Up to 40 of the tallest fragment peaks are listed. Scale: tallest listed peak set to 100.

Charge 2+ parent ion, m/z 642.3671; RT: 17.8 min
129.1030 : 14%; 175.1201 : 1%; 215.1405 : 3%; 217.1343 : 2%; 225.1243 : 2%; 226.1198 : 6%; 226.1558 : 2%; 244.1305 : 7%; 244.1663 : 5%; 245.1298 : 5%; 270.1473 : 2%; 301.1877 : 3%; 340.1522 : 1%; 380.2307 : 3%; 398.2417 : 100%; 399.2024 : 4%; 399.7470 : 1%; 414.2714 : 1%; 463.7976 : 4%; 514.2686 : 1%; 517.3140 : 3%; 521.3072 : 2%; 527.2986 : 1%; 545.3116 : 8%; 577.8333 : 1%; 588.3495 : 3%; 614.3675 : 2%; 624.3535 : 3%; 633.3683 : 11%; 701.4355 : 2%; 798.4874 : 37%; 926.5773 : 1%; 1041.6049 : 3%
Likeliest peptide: ELDKPLAGALTR (confidence 90%)
Share of listed intensity explained: 30%; Bonds covered: 7 of 11; Source protein: CorA-like Mg2+ transporter protein (DEACI_2564, A0A8S0W3W7); Taxon: Acididesulfobacillus acetoxydans; Measured neutral mass: 1282.720 Da
Fragment annotation: y8 = 798.49; precursor-H2O++ = 633.37; y9++ = 463.80; a2 = 215.14; y6 = 588.35; y5 = 517.31; y10 = 1041.60; y7 = 701.44; y10++ = 521.31; b2-H2O = 225.12; y9 = 926.58; y8++ = 399.75; y1 = 175.12; b3-H2O = 340.15

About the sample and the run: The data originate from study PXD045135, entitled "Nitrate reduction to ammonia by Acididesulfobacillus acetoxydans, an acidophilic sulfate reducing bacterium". The sample was sourced from Acididesulfobacillus acetoxydans. Sample conditions: strain: DSM 29876; material: cells; medium: anoxic basal medium with glycerol and yeast extract; time: mid-exponential phase; treatment: nitrate as electron acceptor (20 mM nitrate). The digest was prepared with trypsin. Data were collected with HCD fragmentation on Orbitrap Exploris 480.